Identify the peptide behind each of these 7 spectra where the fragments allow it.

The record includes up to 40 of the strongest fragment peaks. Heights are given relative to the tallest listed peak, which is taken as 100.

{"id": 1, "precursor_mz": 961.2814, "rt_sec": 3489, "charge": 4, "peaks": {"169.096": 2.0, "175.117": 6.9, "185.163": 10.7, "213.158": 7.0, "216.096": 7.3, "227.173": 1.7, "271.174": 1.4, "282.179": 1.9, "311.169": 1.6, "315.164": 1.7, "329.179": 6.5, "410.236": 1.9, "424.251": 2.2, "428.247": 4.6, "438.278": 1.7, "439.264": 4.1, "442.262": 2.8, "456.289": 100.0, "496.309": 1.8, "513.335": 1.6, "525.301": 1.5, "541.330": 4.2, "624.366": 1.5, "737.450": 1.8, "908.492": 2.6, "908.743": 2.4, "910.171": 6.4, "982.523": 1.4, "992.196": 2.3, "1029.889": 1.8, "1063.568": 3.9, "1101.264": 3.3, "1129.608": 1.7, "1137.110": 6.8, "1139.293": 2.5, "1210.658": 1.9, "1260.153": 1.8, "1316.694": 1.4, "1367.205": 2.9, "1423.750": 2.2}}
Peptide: IVSQLLTLMDGLKQRAHVIVMAATNRPNSIDPALR
Reliability: fairly confident
Matched peaks: y1 = 175.12; y4 = 456.29; y9 = 982.52; y25+++ = 910.17; y27+++ = 992.20; y28+++ = 1029.89; y29+++ = 1063.57; y30+++ = 1101.26; y33+++ = 1210.66; b2 = 213.16; b4 = 428.25; b5 = 541.33; b31+++ = 1129.61; y2-NH3 = 271.17; y4-H2O = 438.28; y4-NH3 = 439.26; b3-H2O = 282.18; b4-H2O = 410.24; b7-H2O = 737.45; a2 = 185.16; a5 = 513.34; internal PA = 169.10; internal SQ = 216.10; internal LL = 227.17; internal SQL-H2O = 311.17; internal VSQ = 315.16; internal SQL = 329.18; internal SQLL = 442.26

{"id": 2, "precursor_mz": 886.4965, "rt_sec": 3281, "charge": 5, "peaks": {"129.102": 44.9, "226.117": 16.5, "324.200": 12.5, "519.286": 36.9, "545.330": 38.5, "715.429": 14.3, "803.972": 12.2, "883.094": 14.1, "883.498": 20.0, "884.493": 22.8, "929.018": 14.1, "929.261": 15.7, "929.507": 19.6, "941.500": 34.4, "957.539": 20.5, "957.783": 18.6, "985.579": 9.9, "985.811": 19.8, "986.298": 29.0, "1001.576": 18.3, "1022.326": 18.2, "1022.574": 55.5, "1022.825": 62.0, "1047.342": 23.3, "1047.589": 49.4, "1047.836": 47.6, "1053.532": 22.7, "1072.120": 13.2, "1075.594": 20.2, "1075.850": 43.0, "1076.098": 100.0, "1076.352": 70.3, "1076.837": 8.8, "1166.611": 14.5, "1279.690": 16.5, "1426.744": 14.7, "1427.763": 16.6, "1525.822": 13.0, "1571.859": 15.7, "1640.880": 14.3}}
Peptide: KNVFIIGATNRPDIIDPAILRPGRLDQLIYIPLPDEKSR isolated at M+1
Reliability: doubtful
Runners-up: KNVFIIGATN[Deamidated]RPDIIDPAILRPGRLDQLIYIPLPDEKSR, doubtful; KNVFIIGATNRPDIIDPAILRPGRLDQ[Deamidated]LIYIPLPDEKSR, doubtful
Matched peaks for the first candidate: y4 = 519.29; y8 = 941.50; y13 = 1571.86; b16++ = 884.49; b2-NH3 = 226.12; b3-H2O = 324.20

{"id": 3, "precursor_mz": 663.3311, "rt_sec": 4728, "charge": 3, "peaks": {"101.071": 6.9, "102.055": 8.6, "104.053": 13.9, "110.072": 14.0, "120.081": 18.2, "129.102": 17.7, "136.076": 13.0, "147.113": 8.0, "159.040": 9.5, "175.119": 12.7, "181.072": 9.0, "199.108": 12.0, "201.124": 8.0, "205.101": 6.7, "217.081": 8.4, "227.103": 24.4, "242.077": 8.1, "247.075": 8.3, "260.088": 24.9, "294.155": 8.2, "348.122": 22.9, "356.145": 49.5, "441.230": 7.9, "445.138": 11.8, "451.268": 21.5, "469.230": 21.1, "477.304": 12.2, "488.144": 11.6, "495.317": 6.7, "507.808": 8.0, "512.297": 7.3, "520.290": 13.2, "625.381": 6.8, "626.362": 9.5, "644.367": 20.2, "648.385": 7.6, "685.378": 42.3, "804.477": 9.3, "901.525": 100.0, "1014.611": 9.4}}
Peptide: [Carbamyl]-DTMDLPEELPGVKPFTR
Reliability: confident
Matched peaks: y1 = 175.12; y4 = 520.29; y5 = 648.39; y7 = 804.48; y8 = 901.53; y8++ = 451.27; y9 = 1014.61; y9++ = 507.81; y12++ = 685.38; b1 = 159.04; b2 = 260.09; b2-H2O = 242.08; b4-H2O = 488.14; internal PE-CO = 199.11; internal PE = 227.10; internal MD = 247.08; internal TMD = 348.12; internal PEE = 356.15; internal LPEE = 469.23; internal PGVKPF = 626.36; imm E = 102.06; imm M = 104.05; imm F = 120.08

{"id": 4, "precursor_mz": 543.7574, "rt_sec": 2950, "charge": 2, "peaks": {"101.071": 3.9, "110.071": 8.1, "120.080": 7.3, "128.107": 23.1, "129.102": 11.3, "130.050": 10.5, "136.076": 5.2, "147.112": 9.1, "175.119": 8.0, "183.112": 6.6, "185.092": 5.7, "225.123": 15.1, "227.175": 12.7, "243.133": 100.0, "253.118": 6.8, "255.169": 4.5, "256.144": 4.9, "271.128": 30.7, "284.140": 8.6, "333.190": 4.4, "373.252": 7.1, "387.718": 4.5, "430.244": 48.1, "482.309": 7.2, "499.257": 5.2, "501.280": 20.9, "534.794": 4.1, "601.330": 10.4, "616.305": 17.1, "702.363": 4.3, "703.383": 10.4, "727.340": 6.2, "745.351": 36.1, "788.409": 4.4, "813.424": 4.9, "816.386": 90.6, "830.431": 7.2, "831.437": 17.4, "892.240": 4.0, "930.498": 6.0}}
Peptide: [Acetyl]-DLAEDAPWK
Reliability: confident
Matched peaks: y1 = 147.11; y2 = 333.19; y3 = 430.24; y4 = 501.28; y5 = 616.31; y6 = 745.35; y7 = 816.39; b2 = 271.13; y1-H2O = 129.10; y6-H2O = 727.34; b2-H2O = 253.12; a1 = 130.05; a2 = 243.13; internal PW-CO = 256.14; internal PW = 284.14

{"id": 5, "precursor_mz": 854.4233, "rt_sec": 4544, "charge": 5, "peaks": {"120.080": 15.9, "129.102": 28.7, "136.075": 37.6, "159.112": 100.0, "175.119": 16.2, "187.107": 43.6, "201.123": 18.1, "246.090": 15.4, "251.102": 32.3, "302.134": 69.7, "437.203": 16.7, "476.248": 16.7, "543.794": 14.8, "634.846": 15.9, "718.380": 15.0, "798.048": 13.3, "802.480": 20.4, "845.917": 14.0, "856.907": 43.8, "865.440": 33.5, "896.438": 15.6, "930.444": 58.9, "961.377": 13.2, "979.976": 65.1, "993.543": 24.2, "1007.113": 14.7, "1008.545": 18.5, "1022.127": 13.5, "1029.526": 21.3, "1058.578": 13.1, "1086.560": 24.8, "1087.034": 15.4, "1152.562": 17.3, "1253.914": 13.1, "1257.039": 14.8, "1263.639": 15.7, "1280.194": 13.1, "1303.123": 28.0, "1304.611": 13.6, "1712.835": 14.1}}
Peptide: SVDYPC[Carbamidomethyl]LLRPSYVLSGSAMNVVFSEDEMKKFLEEATR
Reliability: fairly confident
Matched peaks: y1 = 175.12; y4 = 476.25; y6 = 718.38; y7 = 865.44; y8 = 993.54; y14 = 1712.84; y14++ = 856.91; y15++ = 930.44; y16++ = 979.98; y17++ = 1029.53; y23++ = 1303.12; b2 = 187.11; b3 = 302.13; b9-H2O = 1086.56; a2 = 159.11; internal LS = 201.12; internal MN = 246.09; internal SY = 251.10; imm F = 120.08; imm Y = 136.08

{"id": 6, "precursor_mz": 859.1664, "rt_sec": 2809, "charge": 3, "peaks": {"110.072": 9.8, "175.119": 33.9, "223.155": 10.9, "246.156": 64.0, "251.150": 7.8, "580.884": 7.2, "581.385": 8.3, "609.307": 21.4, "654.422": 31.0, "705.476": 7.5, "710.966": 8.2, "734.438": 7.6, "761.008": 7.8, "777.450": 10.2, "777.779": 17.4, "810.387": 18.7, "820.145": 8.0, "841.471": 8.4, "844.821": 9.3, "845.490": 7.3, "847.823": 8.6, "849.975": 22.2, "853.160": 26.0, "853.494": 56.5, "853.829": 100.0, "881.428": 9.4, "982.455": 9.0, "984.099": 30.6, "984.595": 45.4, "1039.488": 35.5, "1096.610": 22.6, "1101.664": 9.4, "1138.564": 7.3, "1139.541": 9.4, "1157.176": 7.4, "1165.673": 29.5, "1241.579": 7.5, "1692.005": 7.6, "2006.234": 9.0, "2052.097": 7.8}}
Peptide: KVRGLQLRLLFLVGTASNPHEAR
Reliability: fairly confident
Matched peaks: y1 = 175.12; y2 = 246.16; y5 = 609.31; y7 = 810.39; y8 = 881.43; y9 = 982.46; y10 = 1039.49; y11 = 1138.56; y20++ = 1096.61; b18++ = 984.10; b21++ = 1165.67; b10-NH3++ = 580.88; b11-NH3++ = 654.42; b12-NH3++ = 710.97; b21-NH3++ = 1157.18; parent-H2O+++ = 853.16; parent-NH3+++ = 853.49; imm H = 110.07; b10-NH3++ M+1 = 581.39; parent-NH3+++ M+1 = 853.83; b18++ M+1 = 984.60

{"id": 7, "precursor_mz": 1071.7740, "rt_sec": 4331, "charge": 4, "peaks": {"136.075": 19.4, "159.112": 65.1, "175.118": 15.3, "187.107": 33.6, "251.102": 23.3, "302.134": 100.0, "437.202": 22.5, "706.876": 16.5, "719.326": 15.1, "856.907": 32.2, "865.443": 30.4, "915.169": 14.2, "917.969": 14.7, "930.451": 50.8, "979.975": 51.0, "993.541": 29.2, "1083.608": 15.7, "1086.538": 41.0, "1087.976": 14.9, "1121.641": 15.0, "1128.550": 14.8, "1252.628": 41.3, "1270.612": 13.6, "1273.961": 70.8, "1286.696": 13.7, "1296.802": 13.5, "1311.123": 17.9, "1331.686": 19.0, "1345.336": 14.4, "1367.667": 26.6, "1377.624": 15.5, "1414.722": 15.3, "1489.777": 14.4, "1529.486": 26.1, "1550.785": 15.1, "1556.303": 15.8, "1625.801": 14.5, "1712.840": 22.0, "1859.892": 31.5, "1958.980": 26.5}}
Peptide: SVDYPC[Carbamidomethyl]LLRPSYVLSGSAM[Oxidation]NVVFSEDEMKKFLEEATR
Reliability: fairly confident
Matched peaks: y1 = 175.12; y7 = 865.44; y8 = 993.54; y9 = 1121.64; y13 = 1625.80; y14 = 1712.84; y14++ = 856.91; y15 = 1859.89; y15++ = 930.45; y16 = 1958.98; y16++ = 979.98; y18++ = 1086.54; y23++ = 1311.12; y24++ = 1367.67; y33+++ = 1273.96; b2 = 187.11; b3 = 302.13; b13 = 1550.79; b11-H2O = 1270.61; a2 = 159.11; internal SY = 251.10; imm Y = 136.08

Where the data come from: Sample organism: Homo sapiens. The proteins had been digested by trypsin. Precursor fragmentation: HCD.